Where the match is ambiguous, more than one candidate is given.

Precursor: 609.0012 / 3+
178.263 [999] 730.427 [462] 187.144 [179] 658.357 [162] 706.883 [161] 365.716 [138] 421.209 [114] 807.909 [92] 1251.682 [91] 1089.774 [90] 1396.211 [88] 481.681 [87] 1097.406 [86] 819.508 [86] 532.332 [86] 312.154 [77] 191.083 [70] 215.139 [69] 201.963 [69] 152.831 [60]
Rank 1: TLPTPPPEVYPTMLLR, 0.90
PTMs: none
Elemental formula: C85H137N19O23S
Calculated monoisotopic mass: 1823.9855 Da
Intensity explained: 42%
Backbone bonds with an ion: 5 of 15
Order not shown by the fragments: T1-L2, P3-T4, P6-Y10, P11-T12, M13-R16
Interpreted peaks:
| m/z | ion |
|---|---|
| 187.14 | a2 |
| 215.14 | b2 |
| 365.72 | y6++ |
| 421.21 | internal PPPE |
| 532.33 | y4 |
| 658.36 | y11++ |
| 706.88 | y12++ |
| 730.43 | y6 |

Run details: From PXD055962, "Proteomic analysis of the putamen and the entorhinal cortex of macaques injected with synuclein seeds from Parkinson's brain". Baboons were injected in the striatum with small or large alpha-synuclein proteopathic seeds purified from Parkinson's disease brains to study prion-like spreading in primates. Proteomics of the putamen (local) and entorhinal cortex (distant) was performed to assess temporal and spatial responses to seed injection. Recorded for this sample: organism: Papio (baboon). Protease for the digest: trypsin. Which instrument and fragmentation? Orbitrap Fusion Lumos and HCD.